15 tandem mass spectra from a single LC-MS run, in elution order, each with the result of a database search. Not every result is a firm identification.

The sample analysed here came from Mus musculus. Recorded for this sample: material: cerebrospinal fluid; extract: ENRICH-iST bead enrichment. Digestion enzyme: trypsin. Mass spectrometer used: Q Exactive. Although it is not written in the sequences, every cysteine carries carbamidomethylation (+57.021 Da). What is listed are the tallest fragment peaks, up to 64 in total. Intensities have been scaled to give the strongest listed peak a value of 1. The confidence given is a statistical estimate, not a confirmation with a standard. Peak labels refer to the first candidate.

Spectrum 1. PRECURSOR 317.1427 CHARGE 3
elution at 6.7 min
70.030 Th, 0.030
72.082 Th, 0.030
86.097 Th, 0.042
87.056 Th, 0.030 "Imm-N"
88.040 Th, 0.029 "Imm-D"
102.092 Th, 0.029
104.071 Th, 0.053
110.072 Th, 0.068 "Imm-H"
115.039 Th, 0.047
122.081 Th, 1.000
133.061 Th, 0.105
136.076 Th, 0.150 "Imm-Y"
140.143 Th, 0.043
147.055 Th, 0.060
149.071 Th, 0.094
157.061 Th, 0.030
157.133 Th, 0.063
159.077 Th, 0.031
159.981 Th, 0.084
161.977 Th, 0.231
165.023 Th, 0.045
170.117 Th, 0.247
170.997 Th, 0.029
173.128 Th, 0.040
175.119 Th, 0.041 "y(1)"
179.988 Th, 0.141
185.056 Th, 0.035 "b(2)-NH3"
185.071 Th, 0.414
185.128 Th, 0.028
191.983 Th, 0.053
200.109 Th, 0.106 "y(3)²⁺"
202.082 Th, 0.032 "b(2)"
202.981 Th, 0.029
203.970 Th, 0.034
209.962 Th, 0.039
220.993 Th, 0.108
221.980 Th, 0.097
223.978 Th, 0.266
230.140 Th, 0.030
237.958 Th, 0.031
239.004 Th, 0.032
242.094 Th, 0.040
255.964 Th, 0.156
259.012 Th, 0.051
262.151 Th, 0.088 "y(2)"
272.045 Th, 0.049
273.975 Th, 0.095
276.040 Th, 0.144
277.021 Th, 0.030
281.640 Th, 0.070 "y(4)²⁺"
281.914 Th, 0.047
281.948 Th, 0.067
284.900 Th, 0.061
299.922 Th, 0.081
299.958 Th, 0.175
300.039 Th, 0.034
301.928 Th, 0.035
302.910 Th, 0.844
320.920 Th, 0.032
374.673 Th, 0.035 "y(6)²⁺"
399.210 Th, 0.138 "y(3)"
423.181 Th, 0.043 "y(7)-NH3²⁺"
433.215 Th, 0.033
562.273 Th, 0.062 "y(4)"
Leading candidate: SNDAYHSR (medium, 75%)

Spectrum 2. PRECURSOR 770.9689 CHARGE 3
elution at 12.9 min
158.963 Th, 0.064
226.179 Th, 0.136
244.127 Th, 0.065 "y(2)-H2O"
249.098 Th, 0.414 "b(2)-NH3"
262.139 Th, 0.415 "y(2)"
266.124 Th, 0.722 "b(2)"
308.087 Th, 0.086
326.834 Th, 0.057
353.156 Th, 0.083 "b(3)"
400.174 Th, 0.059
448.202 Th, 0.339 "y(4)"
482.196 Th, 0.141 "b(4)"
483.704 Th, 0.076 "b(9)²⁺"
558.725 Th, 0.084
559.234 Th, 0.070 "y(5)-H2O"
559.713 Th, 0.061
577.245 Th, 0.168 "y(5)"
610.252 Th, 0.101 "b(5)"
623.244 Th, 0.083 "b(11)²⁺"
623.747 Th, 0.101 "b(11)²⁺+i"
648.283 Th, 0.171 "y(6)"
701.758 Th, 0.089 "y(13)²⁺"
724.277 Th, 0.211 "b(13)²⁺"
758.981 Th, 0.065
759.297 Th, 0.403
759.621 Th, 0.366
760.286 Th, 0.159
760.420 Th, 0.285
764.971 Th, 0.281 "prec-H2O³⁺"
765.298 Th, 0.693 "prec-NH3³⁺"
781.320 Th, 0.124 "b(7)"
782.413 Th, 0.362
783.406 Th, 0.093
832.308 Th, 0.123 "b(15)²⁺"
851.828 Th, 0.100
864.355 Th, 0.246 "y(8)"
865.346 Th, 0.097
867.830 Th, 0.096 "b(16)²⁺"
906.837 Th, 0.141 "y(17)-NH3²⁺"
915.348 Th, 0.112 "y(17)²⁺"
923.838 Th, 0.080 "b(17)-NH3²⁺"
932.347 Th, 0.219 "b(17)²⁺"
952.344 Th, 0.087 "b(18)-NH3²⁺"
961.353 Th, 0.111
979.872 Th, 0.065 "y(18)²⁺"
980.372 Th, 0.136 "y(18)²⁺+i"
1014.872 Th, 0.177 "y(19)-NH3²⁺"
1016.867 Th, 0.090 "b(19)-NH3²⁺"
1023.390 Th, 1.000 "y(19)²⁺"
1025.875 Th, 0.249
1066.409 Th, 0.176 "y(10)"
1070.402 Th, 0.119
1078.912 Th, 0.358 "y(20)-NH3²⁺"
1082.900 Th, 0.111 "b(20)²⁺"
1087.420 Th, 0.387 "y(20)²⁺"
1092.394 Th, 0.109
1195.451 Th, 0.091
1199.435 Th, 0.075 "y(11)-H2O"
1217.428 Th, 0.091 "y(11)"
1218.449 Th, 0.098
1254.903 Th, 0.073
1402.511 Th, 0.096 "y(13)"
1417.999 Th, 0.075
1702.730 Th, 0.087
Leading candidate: HQSEQGNQGQESDSEAEGEDK with a sodium ion in place of a proton (+21.982 Da) (unlocalised) (fairly high, 90%)
Source protein: SPARC-like protein 1 (Sparcl1, P70663)
Location: 259-279
Protein's organism: Mus musculus

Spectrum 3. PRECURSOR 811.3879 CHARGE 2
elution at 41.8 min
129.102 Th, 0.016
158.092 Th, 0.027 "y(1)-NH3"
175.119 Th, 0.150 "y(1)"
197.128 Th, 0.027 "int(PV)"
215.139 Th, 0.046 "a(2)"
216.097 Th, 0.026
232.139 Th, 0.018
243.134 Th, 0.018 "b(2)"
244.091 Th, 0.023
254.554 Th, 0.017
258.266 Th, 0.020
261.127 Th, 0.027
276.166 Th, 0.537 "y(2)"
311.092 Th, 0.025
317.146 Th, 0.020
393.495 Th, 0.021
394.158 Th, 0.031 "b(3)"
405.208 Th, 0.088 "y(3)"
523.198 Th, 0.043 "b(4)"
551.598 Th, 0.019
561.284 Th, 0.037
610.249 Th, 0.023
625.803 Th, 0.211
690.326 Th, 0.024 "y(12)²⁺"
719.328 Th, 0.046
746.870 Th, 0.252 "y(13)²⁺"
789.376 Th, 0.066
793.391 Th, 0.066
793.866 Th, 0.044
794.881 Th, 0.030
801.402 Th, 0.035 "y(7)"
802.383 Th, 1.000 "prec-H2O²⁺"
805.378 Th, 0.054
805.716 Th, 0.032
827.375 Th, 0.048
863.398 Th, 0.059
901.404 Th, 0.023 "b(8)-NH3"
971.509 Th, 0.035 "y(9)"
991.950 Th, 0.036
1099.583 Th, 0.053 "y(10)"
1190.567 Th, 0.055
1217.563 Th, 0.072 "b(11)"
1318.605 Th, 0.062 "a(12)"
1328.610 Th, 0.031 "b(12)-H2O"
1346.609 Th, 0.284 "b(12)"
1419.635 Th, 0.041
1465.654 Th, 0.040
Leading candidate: ELEEQLGPVAEETR + a sodium ion in place of a proton (+21.982 Da) (site open) (fairly high, 90%)
Source protein: Apolipoprotein E (Apoe, P08226)
Location: 87-100
Protein's organism: Mus musculus

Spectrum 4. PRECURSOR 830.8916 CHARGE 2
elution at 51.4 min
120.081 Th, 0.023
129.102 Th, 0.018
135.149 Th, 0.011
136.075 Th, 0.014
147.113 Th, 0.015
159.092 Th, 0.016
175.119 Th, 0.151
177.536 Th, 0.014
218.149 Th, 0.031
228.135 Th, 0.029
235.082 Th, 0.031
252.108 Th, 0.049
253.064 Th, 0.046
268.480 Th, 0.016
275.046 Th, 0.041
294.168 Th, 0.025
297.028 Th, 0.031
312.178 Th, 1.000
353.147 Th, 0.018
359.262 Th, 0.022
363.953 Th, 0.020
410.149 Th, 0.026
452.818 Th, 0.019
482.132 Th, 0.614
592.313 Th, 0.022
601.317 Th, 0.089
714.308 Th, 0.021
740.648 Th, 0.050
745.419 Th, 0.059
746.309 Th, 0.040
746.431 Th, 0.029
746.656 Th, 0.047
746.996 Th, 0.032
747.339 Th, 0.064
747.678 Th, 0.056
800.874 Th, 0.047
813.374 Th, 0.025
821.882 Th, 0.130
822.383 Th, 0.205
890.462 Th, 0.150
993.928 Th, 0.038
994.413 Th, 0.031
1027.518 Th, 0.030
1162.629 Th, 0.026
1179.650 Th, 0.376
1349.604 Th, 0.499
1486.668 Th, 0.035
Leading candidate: no confident match

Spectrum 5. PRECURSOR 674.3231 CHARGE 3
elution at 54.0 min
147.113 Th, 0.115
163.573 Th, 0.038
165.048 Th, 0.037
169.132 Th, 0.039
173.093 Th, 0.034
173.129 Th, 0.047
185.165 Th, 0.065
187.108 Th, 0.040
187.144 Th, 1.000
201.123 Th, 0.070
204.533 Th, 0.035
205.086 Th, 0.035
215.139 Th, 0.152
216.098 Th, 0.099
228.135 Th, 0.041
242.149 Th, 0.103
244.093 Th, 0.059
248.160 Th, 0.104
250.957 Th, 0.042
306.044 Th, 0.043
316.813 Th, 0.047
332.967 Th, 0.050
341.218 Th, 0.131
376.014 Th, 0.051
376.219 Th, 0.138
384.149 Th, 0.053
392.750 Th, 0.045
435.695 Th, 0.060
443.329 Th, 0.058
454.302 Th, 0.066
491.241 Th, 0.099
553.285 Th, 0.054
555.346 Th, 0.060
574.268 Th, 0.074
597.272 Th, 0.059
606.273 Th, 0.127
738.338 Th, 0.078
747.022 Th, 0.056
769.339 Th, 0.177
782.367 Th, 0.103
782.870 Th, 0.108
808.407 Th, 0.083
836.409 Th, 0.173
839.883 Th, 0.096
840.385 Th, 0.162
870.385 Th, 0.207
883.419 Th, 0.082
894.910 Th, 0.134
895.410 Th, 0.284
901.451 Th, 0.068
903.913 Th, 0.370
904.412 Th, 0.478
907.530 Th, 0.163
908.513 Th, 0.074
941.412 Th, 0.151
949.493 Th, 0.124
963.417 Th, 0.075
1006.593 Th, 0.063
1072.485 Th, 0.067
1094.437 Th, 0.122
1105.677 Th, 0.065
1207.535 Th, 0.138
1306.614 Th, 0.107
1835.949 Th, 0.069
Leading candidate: unassigned

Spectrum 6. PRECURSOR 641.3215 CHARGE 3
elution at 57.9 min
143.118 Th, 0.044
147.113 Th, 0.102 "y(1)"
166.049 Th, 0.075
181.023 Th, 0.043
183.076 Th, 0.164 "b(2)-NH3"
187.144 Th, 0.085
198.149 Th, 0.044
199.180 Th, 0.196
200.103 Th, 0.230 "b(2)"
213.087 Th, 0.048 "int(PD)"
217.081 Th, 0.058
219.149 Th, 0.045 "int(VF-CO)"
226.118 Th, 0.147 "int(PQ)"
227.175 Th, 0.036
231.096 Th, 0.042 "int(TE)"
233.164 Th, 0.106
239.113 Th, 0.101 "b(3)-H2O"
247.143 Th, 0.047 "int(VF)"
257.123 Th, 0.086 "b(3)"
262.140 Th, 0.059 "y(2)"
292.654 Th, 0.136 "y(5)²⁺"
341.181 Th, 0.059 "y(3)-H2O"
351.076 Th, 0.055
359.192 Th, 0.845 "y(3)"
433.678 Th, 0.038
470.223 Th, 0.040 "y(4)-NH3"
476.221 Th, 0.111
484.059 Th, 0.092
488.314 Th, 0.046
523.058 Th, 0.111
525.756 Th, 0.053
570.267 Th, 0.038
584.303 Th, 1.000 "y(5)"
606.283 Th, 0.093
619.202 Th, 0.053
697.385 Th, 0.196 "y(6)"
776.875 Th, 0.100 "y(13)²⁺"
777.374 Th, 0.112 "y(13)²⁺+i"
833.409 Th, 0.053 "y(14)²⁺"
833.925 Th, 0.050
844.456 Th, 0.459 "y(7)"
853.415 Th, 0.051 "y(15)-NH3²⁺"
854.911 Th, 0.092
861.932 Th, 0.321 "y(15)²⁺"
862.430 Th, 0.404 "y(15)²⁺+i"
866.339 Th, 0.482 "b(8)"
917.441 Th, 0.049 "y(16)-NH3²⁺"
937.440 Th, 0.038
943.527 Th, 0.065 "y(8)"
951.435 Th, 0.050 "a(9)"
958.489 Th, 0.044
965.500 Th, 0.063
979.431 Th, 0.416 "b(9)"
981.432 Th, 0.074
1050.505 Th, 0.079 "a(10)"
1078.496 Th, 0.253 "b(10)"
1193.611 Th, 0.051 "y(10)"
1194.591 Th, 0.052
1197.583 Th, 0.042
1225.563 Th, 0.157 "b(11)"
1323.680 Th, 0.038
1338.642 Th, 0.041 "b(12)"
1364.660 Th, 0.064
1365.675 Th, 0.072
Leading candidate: AQGLTEEDIVFLPQPDK plus a sodium ion in place of a proton (+21.982 Da), site not determined (fairly high, 90%)
Source protein: Prostaglandin-H2 D-isomerase (Ptgds, O09114)
Location: 169-185
Protein's organism: Mus musculus

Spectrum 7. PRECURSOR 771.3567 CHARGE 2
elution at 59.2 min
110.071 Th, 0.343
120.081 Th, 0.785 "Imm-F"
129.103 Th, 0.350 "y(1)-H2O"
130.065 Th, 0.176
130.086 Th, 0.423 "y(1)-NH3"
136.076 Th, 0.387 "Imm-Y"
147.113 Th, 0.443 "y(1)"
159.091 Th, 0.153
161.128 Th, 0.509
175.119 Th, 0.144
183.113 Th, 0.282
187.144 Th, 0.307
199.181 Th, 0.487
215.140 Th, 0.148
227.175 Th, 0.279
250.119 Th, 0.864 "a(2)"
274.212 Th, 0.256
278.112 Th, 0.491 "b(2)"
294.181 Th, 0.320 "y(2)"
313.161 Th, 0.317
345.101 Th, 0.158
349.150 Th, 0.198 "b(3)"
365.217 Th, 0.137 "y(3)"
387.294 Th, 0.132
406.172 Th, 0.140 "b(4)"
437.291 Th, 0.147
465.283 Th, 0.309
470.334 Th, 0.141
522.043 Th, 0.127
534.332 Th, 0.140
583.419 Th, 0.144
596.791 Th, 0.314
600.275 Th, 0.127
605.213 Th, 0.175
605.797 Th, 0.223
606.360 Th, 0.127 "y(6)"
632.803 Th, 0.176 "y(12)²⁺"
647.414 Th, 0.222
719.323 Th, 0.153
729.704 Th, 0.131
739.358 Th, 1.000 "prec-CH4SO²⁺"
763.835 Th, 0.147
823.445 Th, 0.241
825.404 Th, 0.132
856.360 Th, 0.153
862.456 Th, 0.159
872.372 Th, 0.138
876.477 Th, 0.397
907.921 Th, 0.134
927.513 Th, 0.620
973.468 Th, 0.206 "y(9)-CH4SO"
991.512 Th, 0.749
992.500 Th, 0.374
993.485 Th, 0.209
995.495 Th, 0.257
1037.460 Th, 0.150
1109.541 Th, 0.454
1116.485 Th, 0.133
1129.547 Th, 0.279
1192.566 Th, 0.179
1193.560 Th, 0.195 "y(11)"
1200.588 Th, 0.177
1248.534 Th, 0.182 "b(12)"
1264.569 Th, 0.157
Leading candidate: NYAGVFM[Oxidation]DAGLAFK with a sodium ion in place of a proton (+21.982 Da); the site is not settled (fairly high, 90%)
Source protein: Complement C3 (C3, P01027)
Location: 633-646
Protein's organism: Mus musculus

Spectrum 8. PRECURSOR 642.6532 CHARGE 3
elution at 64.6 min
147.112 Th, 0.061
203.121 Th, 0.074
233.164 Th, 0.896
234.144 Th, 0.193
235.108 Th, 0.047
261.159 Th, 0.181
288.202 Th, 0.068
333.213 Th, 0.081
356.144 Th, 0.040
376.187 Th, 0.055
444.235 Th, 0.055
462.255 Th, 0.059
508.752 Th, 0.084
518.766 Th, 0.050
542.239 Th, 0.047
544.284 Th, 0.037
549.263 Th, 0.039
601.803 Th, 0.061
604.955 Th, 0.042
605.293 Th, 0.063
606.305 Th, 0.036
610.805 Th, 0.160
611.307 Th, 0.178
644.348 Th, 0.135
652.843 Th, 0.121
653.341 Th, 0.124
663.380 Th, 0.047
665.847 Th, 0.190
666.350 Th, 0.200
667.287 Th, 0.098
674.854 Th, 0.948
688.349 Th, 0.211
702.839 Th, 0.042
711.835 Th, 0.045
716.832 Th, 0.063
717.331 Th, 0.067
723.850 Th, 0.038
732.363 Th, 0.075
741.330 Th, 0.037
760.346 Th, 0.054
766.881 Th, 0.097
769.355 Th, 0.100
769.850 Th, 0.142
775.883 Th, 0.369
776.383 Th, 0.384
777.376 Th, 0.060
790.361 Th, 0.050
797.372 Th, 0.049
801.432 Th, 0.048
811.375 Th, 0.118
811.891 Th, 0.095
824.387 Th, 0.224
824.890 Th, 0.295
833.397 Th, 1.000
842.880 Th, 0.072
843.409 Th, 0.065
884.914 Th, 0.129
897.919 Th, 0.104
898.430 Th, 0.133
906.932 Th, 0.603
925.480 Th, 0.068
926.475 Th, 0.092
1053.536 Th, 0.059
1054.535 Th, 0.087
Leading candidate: no peptide assigned

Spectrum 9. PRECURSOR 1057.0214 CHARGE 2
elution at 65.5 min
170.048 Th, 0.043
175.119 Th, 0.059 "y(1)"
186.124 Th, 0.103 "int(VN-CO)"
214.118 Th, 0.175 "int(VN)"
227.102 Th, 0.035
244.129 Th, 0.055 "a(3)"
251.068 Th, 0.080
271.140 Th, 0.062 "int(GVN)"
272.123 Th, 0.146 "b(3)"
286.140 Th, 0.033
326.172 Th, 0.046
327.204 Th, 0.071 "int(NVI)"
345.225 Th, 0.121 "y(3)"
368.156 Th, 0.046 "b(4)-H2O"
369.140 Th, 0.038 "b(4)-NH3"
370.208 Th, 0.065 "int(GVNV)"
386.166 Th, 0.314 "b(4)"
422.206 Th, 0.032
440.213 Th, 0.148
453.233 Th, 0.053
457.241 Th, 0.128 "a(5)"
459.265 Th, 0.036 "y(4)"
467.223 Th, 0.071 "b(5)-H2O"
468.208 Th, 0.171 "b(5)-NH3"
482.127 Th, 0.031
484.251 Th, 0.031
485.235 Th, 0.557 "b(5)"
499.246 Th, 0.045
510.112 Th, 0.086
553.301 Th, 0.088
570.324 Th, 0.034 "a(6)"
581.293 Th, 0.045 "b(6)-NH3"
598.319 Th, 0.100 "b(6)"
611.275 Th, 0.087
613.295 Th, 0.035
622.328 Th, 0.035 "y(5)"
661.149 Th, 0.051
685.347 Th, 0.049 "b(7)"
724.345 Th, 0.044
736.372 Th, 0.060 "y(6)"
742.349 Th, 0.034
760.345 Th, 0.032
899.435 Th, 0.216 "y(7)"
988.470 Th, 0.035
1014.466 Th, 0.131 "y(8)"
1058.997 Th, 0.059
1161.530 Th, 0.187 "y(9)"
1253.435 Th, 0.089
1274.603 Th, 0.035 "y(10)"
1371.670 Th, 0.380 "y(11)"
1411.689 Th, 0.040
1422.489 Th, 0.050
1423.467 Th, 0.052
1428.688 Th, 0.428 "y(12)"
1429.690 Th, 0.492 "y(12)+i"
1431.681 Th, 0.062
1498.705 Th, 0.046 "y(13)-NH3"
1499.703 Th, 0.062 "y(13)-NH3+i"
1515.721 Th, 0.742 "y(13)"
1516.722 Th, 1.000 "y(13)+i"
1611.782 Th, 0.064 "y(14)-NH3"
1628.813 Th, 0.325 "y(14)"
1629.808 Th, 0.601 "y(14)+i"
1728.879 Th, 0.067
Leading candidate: N[Deamidated]GVNVISGPIFDYNYNGLR (medium, 75%) or NGVN[Deamidated]VISGPIFDYNYNGLR (very low, 15%)
Source protein: Autotaxin (Enpp2, Q9R1E6)
Location: 728-746
Protein's organism: Mus musculus

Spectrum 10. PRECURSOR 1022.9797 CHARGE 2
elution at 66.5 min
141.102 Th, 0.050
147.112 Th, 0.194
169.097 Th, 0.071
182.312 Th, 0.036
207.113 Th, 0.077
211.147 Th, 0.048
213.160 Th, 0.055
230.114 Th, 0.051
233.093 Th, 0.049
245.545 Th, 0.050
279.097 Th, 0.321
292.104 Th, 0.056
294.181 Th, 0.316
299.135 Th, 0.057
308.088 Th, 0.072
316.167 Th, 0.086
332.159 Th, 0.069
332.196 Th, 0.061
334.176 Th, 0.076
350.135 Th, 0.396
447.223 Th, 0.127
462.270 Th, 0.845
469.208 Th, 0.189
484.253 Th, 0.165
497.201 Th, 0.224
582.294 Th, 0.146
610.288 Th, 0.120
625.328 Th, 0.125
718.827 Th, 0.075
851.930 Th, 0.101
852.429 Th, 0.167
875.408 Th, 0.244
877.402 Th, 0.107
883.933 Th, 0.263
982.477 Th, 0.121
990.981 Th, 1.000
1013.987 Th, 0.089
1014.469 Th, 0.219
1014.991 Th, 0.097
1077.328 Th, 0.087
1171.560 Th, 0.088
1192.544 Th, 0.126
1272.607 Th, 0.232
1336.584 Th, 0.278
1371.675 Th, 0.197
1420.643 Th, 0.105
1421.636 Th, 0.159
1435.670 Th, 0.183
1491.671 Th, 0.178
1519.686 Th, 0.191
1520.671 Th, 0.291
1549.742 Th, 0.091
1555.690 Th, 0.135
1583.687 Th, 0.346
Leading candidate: unknown

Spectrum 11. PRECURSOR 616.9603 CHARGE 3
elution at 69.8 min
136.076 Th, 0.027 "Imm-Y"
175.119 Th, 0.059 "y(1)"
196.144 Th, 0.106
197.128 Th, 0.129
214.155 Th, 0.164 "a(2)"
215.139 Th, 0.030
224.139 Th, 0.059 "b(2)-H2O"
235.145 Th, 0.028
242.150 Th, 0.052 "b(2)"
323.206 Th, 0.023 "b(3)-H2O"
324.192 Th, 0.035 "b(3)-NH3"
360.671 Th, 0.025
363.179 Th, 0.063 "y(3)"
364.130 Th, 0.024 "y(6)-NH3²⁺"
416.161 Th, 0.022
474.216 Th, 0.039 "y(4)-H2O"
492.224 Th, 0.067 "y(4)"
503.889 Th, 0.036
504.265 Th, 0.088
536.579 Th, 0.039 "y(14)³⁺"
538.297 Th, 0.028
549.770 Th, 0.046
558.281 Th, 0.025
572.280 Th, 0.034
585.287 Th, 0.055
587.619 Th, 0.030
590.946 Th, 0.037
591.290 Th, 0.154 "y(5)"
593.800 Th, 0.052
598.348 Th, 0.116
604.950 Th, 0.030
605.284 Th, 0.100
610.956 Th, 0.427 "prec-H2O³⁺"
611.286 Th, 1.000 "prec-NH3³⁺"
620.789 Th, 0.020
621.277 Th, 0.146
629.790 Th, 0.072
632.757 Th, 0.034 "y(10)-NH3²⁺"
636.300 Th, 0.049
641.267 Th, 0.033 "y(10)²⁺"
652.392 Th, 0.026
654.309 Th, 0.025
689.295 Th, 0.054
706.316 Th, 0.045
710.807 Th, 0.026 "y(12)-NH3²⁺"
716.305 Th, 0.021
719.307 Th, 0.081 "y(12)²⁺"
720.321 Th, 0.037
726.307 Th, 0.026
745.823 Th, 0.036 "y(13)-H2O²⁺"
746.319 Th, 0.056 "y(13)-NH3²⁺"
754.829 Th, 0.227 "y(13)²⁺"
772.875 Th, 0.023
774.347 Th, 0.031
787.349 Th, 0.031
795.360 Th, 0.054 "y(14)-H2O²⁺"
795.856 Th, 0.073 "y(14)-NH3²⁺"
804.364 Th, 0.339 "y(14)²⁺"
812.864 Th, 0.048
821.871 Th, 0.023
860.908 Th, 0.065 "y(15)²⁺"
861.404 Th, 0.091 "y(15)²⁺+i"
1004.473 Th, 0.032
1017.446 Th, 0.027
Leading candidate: QLVAGVNYFLDVEMGR and a potassium ion in place of a proton (+37.956 Da), position not fixed by the fragments (fairly high, 90%)
Source protein: Cystatin-C (Cst3, P21460)
Location: 75-90
Protein's organism: Mus musculus

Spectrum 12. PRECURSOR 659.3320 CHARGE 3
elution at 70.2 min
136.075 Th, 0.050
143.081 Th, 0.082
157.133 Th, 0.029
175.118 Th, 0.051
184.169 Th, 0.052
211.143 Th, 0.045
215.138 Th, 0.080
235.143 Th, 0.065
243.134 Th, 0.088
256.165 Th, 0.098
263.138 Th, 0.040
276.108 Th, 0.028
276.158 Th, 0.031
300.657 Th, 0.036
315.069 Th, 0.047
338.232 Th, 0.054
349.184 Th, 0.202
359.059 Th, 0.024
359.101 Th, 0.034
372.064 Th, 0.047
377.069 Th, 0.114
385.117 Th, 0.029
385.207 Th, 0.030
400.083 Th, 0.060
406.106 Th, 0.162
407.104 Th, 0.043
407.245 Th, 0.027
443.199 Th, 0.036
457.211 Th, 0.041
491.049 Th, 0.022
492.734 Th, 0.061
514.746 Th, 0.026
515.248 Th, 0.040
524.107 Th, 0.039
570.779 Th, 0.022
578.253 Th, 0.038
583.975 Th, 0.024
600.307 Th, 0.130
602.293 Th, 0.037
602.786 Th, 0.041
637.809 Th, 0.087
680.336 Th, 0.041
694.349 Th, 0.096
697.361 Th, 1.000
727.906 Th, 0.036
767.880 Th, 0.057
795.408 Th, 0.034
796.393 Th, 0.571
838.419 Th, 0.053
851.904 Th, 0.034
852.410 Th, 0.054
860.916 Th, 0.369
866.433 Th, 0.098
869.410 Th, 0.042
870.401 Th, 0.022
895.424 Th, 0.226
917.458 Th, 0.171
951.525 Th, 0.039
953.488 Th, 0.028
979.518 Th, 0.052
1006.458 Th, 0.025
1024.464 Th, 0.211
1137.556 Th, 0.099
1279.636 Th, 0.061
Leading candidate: no reliable match

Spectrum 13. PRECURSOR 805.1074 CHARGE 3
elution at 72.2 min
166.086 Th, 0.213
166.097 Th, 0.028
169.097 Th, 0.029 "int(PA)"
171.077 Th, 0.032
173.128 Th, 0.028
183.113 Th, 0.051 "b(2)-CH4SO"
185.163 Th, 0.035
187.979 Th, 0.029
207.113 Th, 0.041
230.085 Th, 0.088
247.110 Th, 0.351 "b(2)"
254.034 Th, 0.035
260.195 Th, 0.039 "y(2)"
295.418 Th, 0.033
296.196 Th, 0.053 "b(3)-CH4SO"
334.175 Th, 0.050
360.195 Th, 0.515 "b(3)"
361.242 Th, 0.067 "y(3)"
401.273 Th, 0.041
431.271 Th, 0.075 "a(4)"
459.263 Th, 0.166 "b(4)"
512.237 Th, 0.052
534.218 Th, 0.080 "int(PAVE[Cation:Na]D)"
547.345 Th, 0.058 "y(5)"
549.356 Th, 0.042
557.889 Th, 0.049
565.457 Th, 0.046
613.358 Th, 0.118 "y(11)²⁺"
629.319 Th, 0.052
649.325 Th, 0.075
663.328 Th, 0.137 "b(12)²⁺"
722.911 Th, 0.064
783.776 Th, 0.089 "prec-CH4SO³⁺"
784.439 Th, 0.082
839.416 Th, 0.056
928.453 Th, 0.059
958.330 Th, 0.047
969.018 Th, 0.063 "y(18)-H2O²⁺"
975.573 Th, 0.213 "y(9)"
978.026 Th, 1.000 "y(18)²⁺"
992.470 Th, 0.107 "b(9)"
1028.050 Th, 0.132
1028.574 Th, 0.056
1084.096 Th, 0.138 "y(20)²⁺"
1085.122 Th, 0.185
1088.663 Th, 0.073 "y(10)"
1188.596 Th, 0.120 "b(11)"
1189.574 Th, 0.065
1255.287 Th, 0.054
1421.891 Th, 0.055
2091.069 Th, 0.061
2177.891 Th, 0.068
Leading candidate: VM[Oxidation]LVPAVEDPVHISEVISVTLK, carrying a sodium ion in place of a proton (+21.982 Da) at an undetermined site (low, 40%)

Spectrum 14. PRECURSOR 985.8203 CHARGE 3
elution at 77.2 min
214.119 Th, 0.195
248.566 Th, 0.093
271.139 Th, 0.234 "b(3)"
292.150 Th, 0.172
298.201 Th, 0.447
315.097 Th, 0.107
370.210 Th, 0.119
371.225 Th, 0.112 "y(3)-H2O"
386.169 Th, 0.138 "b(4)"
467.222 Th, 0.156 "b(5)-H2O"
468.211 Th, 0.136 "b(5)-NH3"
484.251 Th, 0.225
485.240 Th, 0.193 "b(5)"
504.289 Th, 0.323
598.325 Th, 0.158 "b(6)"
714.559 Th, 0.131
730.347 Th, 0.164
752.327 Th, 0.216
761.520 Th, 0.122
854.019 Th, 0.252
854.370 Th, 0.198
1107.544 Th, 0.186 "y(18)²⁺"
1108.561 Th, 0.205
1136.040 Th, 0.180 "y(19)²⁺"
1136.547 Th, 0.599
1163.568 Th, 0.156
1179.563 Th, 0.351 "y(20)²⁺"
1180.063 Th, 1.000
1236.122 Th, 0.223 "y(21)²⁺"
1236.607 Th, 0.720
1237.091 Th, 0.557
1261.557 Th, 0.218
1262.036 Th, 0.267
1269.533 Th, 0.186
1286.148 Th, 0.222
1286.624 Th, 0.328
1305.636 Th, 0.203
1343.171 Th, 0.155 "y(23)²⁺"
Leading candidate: NGVN[Deamidated]VISGPIFDYNYNGLRDIEDEIK (low, 40%) or NGVNVISGPIFDYNYN[Deamidated]GLRDIEDEIK (very low, 10%) or N[Deamidated]GVNVISGPIFDYNYNGLRDIEDEIK (very low, 5%)

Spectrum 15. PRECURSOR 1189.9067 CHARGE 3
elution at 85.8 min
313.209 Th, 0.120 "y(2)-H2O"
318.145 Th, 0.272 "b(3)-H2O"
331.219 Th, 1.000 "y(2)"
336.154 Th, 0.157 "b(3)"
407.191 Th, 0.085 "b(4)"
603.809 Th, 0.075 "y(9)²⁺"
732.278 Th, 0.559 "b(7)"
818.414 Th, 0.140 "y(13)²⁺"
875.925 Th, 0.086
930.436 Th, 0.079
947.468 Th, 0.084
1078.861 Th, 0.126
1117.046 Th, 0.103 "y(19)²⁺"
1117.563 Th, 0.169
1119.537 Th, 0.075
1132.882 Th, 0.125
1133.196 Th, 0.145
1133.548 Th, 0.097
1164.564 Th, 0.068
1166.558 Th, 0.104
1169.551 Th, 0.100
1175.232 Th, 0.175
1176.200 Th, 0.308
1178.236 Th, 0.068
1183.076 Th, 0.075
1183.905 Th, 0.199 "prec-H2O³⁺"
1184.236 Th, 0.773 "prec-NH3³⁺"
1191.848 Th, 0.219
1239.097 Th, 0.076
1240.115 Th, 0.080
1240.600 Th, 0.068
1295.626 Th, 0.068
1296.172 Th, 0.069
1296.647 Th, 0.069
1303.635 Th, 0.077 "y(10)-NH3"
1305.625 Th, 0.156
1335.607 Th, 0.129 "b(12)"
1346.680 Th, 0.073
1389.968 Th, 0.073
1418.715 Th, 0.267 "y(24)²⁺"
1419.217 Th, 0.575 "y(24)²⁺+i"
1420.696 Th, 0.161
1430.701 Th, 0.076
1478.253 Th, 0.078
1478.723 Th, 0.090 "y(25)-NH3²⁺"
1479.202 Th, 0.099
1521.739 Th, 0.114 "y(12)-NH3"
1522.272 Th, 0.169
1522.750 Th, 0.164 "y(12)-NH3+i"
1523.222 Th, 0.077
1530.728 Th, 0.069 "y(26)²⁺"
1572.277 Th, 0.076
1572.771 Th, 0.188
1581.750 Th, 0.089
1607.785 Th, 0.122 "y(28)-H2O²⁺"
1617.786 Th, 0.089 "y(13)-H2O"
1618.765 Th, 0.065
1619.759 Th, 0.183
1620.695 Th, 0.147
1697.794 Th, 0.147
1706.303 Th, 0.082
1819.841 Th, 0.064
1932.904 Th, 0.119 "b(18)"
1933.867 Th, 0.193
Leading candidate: ATYATSDFTLLELNNAANPAFNLFWAGWDRR with a sodium ion in place of a proton (+21.982 Da) (unlocalised) (low, 40%)